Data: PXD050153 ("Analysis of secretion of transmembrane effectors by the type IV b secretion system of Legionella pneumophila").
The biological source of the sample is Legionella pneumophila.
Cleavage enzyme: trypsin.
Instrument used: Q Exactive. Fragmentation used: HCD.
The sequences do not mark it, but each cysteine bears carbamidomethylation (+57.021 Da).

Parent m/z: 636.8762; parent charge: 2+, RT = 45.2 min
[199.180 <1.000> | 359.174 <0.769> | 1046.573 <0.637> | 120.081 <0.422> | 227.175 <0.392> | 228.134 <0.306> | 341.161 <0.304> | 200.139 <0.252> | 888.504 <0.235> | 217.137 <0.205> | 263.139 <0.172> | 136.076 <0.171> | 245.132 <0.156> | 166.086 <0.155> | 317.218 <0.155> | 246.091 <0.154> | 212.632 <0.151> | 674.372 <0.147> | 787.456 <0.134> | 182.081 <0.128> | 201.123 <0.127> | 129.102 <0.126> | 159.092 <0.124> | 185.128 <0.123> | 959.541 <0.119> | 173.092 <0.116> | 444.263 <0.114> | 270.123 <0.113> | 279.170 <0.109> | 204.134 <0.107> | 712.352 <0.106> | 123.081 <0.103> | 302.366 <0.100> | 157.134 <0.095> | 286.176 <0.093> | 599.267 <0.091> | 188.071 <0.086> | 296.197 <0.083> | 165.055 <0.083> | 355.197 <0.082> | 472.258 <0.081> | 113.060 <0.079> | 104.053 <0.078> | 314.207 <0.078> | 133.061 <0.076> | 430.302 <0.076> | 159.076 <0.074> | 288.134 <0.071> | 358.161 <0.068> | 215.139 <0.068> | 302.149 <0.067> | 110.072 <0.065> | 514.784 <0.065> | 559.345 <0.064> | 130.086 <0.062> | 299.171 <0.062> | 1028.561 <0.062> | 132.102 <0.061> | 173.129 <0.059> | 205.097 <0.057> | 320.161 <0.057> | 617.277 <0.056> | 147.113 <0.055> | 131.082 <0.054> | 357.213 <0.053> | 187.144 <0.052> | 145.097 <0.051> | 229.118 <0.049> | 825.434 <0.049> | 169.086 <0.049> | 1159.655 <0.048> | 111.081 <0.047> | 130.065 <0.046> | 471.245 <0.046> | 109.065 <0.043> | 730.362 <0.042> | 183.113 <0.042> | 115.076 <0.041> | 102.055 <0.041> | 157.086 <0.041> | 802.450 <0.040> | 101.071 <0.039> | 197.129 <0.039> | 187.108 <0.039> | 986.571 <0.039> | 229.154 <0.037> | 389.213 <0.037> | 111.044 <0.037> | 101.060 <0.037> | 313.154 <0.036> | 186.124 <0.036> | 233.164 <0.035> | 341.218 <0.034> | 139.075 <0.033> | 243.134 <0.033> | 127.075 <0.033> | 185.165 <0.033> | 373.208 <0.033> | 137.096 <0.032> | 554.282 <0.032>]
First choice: LLSATIDEILGK
How sure: very high
Monoisotopic mass: 1271.7337 Da
Matched intensity: 36%
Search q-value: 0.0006
Neutral mass: 1271.738 Da
Cleavage: one end was not made by the enzyme
Residues whose order the peaks leave open: none
Marked peaks: 199.180 -> a2, 1046.573 -> y10, 227.175 -> b2, 888.504 -> y8, 317.218 -> y3, 674.372 -> y6, 787.456 -> y7, 129.102 -> y1-H2O, 959.541 -> y9, 204.134 -> y2, 286.176 -> int(ATI), 296.197 -> b3-H2O, 314.207 -> b3, 430.302 -> y4, 358.161 -> int(IDE), 514.784 -> y10-H2O^2, 559.345 -> y5, 130.086 -> y1-NH3, 1028.561 -> y10-H2O, 147.113 -> y1, 825.434 -> b8-H2O, 1159.655 -> y11, 471.245 -> int(IDEI), 102.055 -> imm. E, 187.108 -> y2-NH3, 186.124 -> y2-H2O, 373.208 -> int(LSAT)